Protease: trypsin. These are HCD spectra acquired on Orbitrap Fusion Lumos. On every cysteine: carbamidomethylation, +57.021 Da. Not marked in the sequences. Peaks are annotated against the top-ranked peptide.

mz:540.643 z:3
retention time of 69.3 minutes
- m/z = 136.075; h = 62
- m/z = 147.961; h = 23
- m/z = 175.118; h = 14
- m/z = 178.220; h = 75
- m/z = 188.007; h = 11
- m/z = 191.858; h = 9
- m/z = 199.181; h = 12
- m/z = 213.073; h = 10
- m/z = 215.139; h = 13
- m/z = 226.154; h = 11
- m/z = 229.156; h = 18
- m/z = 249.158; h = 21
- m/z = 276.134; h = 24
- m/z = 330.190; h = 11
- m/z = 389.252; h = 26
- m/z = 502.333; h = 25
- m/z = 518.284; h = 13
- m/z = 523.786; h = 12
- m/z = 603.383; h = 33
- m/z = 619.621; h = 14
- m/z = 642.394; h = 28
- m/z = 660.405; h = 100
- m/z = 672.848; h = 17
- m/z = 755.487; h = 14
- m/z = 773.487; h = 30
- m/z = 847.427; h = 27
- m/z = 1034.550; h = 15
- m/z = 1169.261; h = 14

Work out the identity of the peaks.
175.118 = y1 +R; 389.252 = y3 +TI; 502.333 = y4 +L; 603.383 = y5 +T; 660.405 = y6 +G; 773.487 = y7 +L; 276.134 = b2 +FQ; 847.427 = b6; 642.394 = y6-H2O; 755.487 = y7-H2O; 215.139 = TL internal

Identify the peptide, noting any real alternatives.
FQK(+114.04)SIELGTLTIR, probability 99%

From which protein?
Intraflagellar transport protein 122 homolog (IFT122, Q9HBG6), residues 1031 to 1043.

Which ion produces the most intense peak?
At m/z 660.405 the ion is y6, which denotes the last 6 residues (GTLTIR), charge 1+.

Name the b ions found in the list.
b2 and b6.